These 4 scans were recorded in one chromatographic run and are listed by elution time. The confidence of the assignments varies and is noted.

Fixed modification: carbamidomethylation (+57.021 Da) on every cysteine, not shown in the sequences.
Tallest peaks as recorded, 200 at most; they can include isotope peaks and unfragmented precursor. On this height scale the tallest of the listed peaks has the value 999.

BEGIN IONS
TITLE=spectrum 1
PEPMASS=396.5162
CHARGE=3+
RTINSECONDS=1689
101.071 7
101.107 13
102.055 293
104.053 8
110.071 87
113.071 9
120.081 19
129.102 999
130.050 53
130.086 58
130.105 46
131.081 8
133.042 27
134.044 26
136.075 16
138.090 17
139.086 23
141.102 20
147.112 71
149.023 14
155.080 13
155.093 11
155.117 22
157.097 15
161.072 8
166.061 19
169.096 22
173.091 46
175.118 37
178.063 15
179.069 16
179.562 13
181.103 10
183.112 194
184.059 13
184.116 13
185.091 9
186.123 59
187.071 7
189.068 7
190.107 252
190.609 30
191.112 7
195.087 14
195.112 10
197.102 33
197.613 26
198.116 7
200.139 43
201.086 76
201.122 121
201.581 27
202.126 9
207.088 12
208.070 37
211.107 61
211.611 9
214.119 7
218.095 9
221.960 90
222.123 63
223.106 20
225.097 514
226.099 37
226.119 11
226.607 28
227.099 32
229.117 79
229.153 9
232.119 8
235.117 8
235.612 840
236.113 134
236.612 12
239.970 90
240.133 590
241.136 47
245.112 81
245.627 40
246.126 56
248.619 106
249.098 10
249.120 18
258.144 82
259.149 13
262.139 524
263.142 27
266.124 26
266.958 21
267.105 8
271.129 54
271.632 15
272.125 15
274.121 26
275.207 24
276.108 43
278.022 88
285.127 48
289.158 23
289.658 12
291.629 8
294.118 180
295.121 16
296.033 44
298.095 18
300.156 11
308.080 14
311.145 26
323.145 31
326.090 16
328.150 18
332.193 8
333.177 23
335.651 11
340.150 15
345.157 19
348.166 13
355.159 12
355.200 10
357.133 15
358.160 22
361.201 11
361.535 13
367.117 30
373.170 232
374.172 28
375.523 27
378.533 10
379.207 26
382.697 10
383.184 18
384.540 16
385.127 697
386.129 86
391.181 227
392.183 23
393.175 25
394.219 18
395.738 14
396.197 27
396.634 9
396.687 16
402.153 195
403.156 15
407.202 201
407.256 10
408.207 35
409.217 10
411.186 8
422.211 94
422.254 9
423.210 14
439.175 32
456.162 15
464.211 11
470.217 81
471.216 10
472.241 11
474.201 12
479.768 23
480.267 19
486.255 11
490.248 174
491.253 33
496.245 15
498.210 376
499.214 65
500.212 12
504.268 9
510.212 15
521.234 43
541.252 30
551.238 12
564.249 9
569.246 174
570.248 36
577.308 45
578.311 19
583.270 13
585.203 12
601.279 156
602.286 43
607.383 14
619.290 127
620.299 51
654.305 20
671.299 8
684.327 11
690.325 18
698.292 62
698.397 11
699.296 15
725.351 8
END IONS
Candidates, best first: {"SHCIAEVEKD": "almost certain, 99%"}
Modified residues: only the fixed ones
Protein match: Albumin (ALB, P02769)
Order not shown by the fragments: S1-H2, K9-D10
Peak assignments:
101.107 → imm(K)
102.055 → imm(E)
110.071 → imm(H)
133.042 → imm(C(cam))
184.059 → b3-H2O(2+)
197.102 → a2
207.088 → b2-H2O
225.097 → b2
226.099 → b2 M+1
245.112 → y2-NH3
245.627 → y4(2+)
262.139 → y2
263.142 → y2 M+1
285.127 → b5(2+)
300.156 → int. AEV
340.150 → int. EVE-H2O
345.157 → int. CIA
357.133 → a3
358.160 → int. EVE
367.117 → b3-H2O
373.170 → y3-H2O
374.172 → y3-H2O M+1
385.127 → b3
386.129 → b3 M+1
391.181 → y3
392.183 → y3 M+1
470.217 → a4
471.216 → a4 M+1
472.241 → y4-H2O
474.201 → int. CIAE
486.255 → int. EVEK
490.248 → y4
491.253 → y4 M+1
498.210 → b4
499.214 → b4 M+1
500.212 → b4 M+2
541.252 → a5
551.238 → b5-H2O
569.246 → b5
570.248 → b5 M+1
601.279 → y5-H2O
602.286 → y5-H2O M+1
619.290 → y5
690.325 → y6
698.292 → b6
699.296 → b6 M+1

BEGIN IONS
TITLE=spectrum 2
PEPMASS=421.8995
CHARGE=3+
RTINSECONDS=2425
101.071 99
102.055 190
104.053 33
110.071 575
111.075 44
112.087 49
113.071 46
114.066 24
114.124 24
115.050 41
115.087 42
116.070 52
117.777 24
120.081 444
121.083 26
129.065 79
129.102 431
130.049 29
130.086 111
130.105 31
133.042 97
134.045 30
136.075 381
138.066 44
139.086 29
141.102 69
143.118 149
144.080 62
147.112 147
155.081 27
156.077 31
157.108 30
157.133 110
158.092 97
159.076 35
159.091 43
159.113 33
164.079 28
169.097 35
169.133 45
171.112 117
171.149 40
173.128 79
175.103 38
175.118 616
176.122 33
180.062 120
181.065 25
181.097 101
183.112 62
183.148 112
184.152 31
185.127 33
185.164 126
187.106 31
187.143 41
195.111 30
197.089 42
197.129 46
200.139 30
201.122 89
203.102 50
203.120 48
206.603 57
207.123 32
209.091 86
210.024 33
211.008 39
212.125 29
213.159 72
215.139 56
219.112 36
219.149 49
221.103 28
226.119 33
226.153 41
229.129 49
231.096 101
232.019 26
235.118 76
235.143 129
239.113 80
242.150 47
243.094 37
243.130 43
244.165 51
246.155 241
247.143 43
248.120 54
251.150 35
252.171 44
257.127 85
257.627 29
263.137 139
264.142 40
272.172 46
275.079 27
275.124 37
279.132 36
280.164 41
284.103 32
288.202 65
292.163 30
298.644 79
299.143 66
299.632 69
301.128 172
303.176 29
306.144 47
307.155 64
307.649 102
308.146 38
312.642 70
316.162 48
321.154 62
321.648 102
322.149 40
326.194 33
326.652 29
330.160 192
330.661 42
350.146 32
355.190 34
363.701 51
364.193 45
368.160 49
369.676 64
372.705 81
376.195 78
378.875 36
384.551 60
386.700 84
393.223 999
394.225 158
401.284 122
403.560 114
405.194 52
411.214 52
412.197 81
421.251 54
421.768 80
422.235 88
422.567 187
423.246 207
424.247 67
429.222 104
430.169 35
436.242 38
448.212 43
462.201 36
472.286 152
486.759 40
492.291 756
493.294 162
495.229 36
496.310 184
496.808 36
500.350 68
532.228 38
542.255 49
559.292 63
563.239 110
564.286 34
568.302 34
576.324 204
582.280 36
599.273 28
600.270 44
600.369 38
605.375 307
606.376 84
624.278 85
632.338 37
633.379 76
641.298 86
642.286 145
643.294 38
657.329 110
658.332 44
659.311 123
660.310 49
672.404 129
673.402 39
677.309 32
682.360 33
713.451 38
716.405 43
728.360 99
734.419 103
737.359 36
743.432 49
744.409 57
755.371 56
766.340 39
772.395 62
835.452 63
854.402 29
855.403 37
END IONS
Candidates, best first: {"KYHTEIVFAR": "almost certain, 99%"}
Modified residues: none
Protein match: Sodium/potassium-transporting ATPase subunit alpha-1 (ATP1A1, P05023)
Order not shown by the fragments: K1-Y2
Peak assignments:
102.055 → imm(E)
110.071 → imm(H)
111.075 → imm(H) M+1
112.087 → imm(R-NH3)
120.081 → imm(F)
121.083 → imm(F) M+1
136.075 → imm(Y)
157.108 → y1-H2O
158.092 → y1-NH3
175.118 → y1
176.122 → y1 M+1
185.164 → int. IV-CO
203.102 → int. TE-CO
206.603 → b3-NH3(2+)
213.159 → int. IV
219.112 → int. FA
219.149 → int. VF-CO
221.103 → int. HT-H2O
229.129 → y2-NH3
231.096 → int. TE
239.113 → int. HT
246.155 → y2
247.143 → int. VF
257.127 → b4-NH3(2+)
257.627 → b4-NH3(2+) M+1
292.163 → b2
301.128 → int. YH
321.154 → b5-H2O(2+)
321.648 → b5-NH3(2+)
322.149 → b5-NH3(2+) M+1
330.160 → b5(2+)
330.661 → b5(2+) M+1
376.195 → y3-NH3
386.700 → b6(2+)
393.223 → y3
394.225 → y3 M+1
411.214 → b3-H2O
412.197 → b3-NH3
429.222 → b3
492.291 → y4
493.294 → y4 M+1
559.292 → y9-H2O(2+)
605.375 → y5
606.376 → y5 M+1
641.298 → b5-H2O
642.286 → b5-NH3
643.294 → b5-NH3 M+1
659.311 → b5
660.310 → b5 M+1
716.405 → y6-H2O
734.419 → y6
755.371 → b6-NH3
772.395 → b6

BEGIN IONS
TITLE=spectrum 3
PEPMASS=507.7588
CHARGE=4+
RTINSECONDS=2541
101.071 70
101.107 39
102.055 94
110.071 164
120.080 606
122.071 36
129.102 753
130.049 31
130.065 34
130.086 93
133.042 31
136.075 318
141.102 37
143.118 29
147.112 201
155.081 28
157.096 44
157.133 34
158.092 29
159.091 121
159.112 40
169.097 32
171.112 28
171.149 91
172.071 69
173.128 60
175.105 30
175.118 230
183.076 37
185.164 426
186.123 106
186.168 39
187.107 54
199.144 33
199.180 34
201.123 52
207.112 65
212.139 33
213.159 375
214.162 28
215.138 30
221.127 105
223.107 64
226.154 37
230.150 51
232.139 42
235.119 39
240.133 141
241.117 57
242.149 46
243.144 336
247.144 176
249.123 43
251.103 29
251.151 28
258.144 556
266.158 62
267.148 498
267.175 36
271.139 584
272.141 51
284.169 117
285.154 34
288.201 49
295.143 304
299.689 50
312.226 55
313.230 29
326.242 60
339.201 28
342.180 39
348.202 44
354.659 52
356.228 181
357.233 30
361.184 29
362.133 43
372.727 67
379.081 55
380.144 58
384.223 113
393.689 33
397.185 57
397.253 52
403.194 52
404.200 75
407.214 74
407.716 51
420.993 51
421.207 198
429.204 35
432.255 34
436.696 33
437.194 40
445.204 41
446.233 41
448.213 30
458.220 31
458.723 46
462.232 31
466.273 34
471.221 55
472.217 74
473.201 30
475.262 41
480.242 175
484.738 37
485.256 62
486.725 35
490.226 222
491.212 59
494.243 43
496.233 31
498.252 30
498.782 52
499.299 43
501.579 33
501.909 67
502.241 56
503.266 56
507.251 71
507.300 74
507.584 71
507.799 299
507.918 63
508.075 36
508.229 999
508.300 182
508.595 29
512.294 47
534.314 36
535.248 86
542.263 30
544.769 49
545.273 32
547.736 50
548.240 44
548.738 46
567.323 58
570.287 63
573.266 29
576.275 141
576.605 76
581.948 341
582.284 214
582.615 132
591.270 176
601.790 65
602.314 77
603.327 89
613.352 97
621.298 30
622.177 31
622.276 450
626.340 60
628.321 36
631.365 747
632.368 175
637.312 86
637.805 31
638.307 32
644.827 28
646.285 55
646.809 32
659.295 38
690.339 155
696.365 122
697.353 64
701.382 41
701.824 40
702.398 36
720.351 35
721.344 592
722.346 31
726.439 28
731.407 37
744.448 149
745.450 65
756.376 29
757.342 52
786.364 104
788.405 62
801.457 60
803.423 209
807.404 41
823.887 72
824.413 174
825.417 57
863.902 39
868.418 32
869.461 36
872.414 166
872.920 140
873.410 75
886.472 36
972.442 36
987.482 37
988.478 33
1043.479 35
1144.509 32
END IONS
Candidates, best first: {"VGKPPFEANTYQETYKR": "almost certain, 98%"}
Modified residues: none
Protein match: Aurora kinase A (AURKA, O14965)
Order not shown by the fragments: V1-G2, P5-F6, Y15-K16
Peak assignments:
101.071 → imm(Q)
101.107 → imm(K)
102.055 → imm(E)
120.080 → imm(F)
129.102 → a2
136.075 → imm(Y)
157.096 → b2
158.092 → y1-NH3
175.118 → y1
284.169 → y4(2+)
342.180 → int. PPF
404.200 → y6-NH3(2+)
445.204 → int. PFEA
462.232 → b9-NH3(2+)
466.273 → y3
471.221 → int. PPFE
494.243 → y7(2+)
544.769 → y8(2+)
545.273 → y8(2+) M+1
567.323 → y4
581.948 → y14(3+)
582.284 → y14(3+) M+1
582.615 → y14(3+) M+2
601.790 → y9(2+)
637.312 → y10(2+)
696.365 → y5
701.824 → y11(2+)
807.404 → y6-NH3
823.887 → y13(2+)
824.413 → y6
825.417 → y6 M+1
863.902 → y14-NH3(2+)
872.414 → y14(2+)
872.920 → y14(2+) M+1
987.482 → y7
988.478 → y7 M+1

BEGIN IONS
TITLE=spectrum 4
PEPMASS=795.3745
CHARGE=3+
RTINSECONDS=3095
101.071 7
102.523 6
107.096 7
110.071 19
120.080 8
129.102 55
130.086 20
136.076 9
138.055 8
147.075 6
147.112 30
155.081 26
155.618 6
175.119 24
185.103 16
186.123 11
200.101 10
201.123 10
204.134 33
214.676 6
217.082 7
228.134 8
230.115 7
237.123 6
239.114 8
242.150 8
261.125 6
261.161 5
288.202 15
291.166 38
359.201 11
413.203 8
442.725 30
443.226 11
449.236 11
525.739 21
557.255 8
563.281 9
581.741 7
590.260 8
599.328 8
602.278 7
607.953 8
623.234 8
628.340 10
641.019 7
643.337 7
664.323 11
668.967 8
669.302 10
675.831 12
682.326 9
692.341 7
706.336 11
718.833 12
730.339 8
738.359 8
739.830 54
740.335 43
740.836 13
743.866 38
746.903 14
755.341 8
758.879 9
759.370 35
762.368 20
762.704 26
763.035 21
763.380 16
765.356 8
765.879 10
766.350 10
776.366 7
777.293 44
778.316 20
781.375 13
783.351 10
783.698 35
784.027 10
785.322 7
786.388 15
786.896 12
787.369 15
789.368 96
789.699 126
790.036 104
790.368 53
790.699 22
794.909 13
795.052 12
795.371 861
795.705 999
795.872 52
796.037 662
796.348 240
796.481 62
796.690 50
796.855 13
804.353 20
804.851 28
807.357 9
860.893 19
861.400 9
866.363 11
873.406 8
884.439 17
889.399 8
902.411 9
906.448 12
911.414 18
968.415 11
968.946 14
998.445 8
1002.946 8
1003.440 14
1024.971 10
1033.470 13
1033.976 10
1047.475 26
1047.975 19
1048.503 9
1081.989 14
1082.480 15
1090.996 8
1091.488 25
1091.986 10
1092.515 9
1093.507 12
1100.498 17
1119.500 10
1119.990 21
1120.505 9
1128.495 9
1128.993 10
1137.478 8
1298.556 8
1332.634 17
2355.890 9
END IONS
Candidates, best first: {"[Formyl]-RHAEQERDELADEITNSASGK": "less likely, 30%"}
Peak assignments:
101.071 → imm(Q)
110.071 → imm(H)
129.102 → y1-H2O
130.086 → y1-NH3
147.112 → y1
185.103 → b1
186.123 → y2-H2O
204.134 → y2
291.166 → y3
449.236 → y5
525.739 → b8(2+)
563.281 → y6
581.741 → b9-NH3(2+)
590.260 → b9(2+)
664.323 → y7
682.326 → b11(2+)
739.830 → b12(2+)
740.335 → b12(2+) M+1
740.836 → b12(2+) M+2
789.368 → parent-H2O(3+)
789.699 → parent-H2O(3+) M+1
790.036 → parent-H2O(3+) M+2
790.368 → parent-H2O(3+) M+3
795.371 → parent(3+)
795.705 → parent(3+) M+1
796.037 → parent(3+) M+2
804.353 → b13(2+)
804.851 → b13(2+) M+1
860.893 → b14(2+)
861.400 → b14(2+) M+1
902.411 → b15-H2O(2+)
906.448 → y9
911.414 → b15(2+)
1002.946 → b17-H2O(2+)
1003.440 → b17-NH3(2+)
1047.475 → b18(2+)
1047.975 → b18(2+) M+1
1081.989 → b19-H2O(2+)
1090.996 → b19(2+)
1091.488 → y20-H2O(2+)
1091.986 → y20-H2O(2+) M+1
1092.515 → y11
1100.498 → y20(2+)
1119.500 → b20(2+)

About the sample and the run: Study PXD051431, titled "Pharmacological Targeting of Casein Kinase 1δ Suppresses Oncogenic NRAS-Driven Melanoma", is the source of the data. Sample origin: Homo sapiens. The study asks how oncogenic NRAS Q61 mutants are stabilised in melanoma and identifies CK1δ and the deubiquitinase USP46 as regulators. Tandem affinity purification coupled to mass spectrometry was used to find interactors of FLAG-S-tagged NRAS Q61R and USP46, compared with an empty vector control, in melanoma cells. Proteolytic enzyme: trypsin. Acquisition details: instrument Q Exactive, fragmentation HCD.